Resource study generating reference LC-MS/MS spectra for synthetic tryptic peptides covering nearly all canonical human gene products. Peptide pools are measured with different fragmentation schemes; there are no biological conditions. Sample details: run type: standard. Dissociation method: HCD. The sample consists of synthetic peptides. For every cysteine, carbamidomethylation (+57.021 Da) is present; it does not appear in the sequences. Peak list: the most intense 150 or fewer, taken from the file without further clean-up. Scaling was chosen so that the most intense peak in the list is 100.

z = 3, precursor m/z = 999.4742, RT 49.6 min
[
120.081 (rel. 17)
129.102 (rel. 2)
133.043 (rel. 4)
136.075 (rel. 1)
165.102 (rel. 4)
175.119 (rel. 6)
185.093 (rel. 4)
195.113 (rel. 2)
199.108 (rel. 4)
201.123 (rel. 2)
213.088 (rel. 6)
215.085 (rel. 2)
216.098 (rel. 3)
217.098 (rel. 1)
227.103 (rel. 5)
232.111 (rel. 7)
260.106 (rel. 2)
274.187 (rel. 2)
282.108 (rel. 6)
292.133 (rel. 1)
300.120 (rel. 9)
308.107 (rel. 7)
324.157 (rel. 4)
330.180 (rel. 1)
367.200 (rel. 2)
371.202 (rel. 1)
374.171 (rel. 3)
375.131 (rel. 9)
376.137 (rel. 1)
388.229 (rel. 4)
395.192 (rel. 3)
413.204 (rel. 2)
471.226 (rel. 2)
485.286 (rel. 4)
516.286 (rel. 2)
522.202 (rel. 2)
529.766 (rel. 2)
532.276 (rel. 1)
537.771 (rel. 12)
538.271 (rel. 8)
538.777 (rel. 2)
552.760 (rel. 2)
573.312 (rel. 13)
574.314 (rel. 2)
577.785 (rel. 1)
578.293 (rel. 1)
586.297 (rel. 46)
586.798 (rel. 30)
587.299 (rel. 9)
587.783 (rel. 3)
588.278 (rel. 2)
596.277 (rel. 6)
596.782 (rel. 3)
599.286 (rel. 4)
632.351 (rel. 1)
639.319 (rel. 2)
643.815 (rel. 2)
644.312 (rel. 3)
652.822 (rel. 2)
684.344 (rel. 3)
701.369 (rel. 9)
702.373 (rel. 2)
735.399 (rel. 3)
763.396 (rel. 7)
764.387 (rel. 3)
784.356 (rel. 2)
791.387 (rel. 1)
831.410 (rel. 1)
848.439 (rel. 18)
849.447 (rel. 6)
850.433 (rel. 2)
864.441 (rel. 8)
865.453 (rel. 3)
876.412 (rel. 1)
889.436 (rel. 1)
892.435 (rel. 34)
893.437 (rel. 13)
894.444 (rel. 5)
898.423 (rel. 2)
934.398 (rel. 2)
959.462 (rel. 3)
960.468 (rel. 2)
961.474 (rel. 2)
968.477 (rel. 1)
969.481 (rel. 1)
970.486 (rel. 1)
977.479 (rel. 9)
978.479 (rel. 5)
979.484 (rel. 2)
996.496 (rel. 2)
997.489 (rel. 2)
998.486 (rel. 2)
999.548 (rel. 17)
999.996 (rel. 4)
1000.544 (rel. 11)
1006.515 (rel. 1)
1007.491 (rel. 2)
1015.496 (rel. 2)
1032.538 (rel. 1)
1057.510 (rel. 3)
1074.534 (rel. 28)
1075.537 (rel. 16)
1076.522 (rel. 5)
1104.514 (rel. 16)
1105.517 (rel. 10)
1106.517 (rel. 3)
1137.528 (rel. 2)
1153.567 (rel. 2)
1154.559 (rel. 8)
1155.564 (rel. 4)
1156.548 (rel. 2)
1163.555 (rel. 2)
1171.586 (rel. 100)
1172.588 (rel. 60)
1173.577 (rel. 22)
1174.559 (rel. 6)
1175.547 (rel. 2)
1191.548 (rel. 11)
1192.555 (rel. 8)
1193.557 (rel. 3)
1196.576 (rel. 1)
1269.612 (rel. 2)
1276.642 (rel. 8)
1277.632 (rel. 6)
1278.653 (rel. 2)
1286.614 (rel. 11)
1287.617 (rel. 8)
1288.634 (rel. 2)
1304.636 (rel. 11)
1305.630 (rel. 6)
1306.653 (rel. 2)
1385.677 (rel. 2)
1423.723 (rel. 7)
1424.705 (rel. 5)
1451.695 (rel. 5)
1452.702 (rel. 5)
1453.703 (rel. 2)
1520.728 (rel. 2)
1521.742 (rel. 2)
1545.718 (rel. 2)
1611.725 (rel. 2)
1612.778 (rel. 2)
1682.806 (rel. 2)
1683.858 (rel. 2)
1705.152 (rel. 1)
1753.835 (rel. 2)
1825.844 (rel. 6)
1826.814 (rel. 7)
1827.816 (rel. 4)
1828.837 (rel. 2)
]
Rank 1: TNIRFMEPDSLFCVDPPEFQGQNVR [99%]
Formula: C131H198N36O41S2 | Monoisotopic mass: 2995.3957 Da | Intensity explained: 81% | Observed mass: 2995.401 Da | Order not shown by the fragments: T1-N2, I3-R4, P8-D9
Fragment ions:
175.119 → y1
274.187 → y2
388.229 → y3
516.286 → y4
573.312 → y5
701.369 → y6
848.439 → y7
977.479 → y8
1074.534 → y9
537.771 → y9++
1171.586 → y10
586.297 → y10++
1286.614 → y11
643.815 → y11++
1385.677 → y12
1545.718 → y13
216.098 → b2
485.286 → b4
632.351 → b5
763.396 → b6
892.435 → b7
1104.514 → b9
552.760 → b9++
1191.548 → b10
596.277 → b10++
1304.636 → b11
652.822 → b11++
1451.695 → b12
1611.725 → b13
1825.844 → b15
371.202 → y3-NH3
684.344 → y6-NH3
831.410 → y7-NH3
959.462 → y8-H2O
1057.510 → y9-NH3
1153.567 → y10-H2O
1154.559 → y10-NH3
577.785 → y10-NH3++
644.312 → b11-NH3++
735.399 → a6
864.441 → a7
1076.522 → a9
1163.555 → a10
1276.642 → a11
185.093 → internal PD-CO
195.113 → internal PP
199.108 → internal EP-CO
201.123 → internal SL
213.088 → internal PD
227.103 → internal EP
232.111 → internal CV-CO
260.106 → internal CV
282.108 → internal PDS-H2O
300.120 → internal PDS
308.107 → internal FC
324.157 → internal PPE
374.171 → internal PEF
375.131 → internal CVD
413.204 → internal PDSL
471.226 → internal PPEF
522.202 → internal FCVD
599.286 → internal PPEFQ
120.081 → immonium F
133.043 → immonium C(cam)
376.137 → internal CVD M+1
538.271 → y9++ M+1
538.777 → y9++ M+2
574.314 → y5 M+1
586.798 → y10++ M+1
587.299 → y10++ M+2
596.782 → b10++ M+1
702.373 → y6 M+1
849.447 → y7 M+1
893.437 → b7 M+1
894.444 → b7 M+2
960.468 → y8-H2O M+1
961.474 → y8-H2O M+2
978.479 → y8 M+1
979.484 → y8 M+2
1075.537 → y9 M+1
1105.517 → b9 M+1
1106.517 → b9 M+2
1155.564 → y10-NH3 M+1
1172.588 → y10 M+1
1192.555 → b10 M+1
1193.557 → b10 M+2
1287.617 → y11 M+1
1305.630 → b11 M+1
1452.702 → b12 M+1
1453.703 → b12 M+2